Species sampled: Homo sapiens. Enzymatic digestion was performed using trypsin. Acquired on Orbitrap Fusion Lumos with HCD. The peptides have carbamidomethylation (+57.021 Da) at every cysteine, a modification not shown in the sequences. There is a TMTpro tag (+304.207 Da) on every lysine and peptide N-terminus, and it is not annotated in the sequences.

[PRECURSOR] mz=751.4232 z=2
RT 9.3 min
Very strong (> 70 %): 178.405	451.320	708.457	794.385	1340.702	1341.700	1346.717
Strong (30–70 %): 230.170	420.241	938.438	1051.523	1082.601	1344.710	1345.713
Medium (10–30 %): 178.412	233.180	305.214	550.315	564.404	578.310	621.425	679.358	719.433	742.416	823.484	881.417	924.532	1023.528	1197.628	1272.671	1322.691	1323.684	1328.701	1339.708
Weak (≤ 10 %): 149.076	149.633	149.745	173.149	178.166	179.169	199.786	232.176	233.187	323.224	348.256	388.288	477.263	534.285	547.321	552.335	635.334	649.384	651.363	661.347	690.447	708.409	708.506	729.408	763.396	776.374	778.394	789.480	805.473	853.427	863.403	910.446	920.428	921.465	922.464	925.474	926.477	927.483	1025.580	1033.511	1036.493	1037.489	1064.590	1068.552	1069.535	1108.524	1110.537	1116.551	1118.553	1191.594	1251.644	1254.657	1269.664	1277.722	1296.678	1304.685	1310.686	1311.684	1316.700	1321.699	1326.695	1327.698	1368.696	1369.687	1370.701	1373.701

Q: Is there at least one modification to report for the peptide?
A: None to report.

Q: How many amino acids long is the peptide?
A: Number of residues: 9.

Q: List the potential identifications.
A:
1. DGTTDSGIK, probability 0.99

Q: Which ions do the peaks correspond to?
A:
451.320  y1 +K
564.404  y2 +I
621.425  y3 +G
708.457  y4 +S
823.484  y5 +D
924.532  y6 +T
1025.580  y7 +T
1082.601  y8 +G
420.241  b1 +D
477.263  b2 +G
578.310  b3 +T
679.358  b4 +T
794.385  b5 +D
881.417  b6 +S
938.438  b7 +G
1051.523  b8 +I
690.447  y4-H2O
805.473  y5-H2O
1064.590  y8-H2O
661.347  b4-H2O
776.374  b5-H2O
863.403  b6-H2O
920.428  b7-H2O
1033.511  b8-H2O
550.315  a3
651.363  a4
853.427  a6
910.446  a7
1023.528  a8
742.416  prec-H2O++
305.214  intact tag